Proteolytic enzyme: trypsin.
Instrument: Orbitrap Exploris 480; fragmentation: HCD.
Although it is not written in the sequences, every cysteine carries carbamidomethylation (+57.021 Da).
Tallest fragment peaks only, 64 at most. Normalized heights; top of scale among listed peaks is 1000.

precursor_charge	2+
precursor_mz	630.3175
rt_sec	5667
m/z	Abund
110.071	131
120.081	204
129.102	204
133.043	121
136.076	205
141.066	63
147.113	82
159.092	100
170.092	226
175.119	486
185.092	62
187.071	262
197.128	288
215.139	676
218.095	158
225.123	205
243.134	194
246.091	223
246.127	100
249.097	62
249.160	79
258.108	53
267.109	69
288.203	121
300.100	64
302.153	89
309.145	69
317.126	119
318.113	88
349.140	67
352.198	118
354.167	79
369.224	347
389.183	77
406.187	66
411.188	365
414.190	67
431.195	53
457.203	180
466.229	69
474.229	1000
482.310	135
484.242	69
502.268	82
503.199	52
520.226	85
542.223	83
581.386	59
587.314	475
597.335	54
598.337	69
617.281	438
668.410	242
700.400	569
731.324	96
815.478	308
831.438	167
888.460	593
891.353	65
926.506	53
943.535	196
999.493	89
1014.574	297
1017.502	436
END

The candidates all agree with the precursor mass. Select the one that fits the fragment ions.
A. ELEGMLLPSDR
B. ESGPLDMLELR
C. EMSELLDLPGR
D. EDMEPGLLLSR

ELEGMLLPSDR, listed as A. Matches among the b and y ions: 8 for A, 3 for B, 1 for C and 1 for D.

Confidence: 0.99
Fragment assignments:
175.12: y1
185.09: internal PS
187.07: internal EG
215.14: a2
225.12: b2-H2O
243.13: b2
300.10: internal EGM-H2O
302.15: internal GML
318.11: internal EGM
354.17: b3-H2O
411.19: b4-H2O
431.20: internal LEGM
457.20: y4-NH3
474.23: y4
542.22: b5-H2O
587.31: y5
700.40: y6
831.44: y7
888.46: y8
999.49: y9-H2O
1017.50: y9
Probably mixed in: NMAQFSVLPPR (2+), giving b2 246.09, b3 317.13, y3 369.22, y4 482.31, y6 668.41, y7 815.48, y8 943.54, y9 1014.57